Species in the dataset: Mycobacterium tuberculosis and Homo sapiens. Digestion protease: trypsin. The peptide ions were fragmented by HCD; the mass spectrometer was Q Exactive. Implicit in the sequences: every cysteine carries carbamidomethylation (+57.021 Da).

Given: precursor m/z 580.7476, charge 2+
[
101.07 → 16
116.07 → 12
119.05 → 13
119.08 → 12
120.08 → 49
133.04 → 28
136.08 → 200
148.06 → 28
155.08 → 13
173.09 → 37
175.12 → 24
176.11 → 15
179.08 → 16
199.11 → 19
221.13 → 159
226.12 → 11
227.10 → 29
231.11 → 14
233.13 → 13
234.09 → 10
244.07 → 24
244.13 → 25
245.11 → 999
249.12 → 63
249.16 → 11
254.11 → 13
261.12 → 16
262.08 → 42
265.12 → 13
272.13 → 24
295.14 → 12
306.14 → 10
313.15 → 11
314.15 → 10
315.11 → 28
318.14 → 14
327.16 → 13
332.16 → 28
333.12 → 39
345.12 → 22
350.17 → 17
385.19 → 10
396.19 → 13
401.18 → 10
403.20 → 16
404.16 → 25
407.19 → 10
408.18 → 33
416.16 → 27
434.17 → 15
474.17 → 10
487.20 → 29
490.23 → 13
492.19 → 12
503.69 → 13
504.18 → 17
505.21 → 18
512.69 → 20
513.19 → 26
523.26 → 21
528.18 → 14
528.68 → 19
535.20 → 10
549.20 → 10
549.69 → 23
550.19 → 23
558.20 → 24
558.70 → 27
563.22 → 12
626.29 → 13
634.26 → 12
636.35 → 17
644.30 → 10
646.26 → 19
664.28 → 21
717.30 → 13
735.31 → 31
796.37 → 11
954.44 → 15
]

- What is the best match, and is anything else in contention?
  TFTCTAAYPE (confidence 0.98)

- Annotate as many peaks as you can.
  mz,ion
148.06,y(1)
245.11,y(2)
408.18,y(3)
249.12,b(2)
350.17,b(3)
227.10,y(2)-H2O
231.11,b(2)-H2O
332.16,b(3)-H2O
492.19,b(4)-H2O
664.28,b(6)-H2O
735.31,b(7)-H2O
221.13,a(2)
155.08,int TA-H2O
173.09,int TA
226.12,int TAA-H2O
233.13,int YP-CO
234.09,int TC-CO
244.07,int TC-H2O
244.13,int TAA
261.12,int YP
262.08,int TC
306.14,int AAY
315.11,int CTA-H2O
333.12,int CTA
403.20,int AAYP
404.16,int CTAA
407.19,int TAAY
434.17,int TCTA
120.08,Imm-F
133.04,Imm-C(cam)
136.08,Imm-Y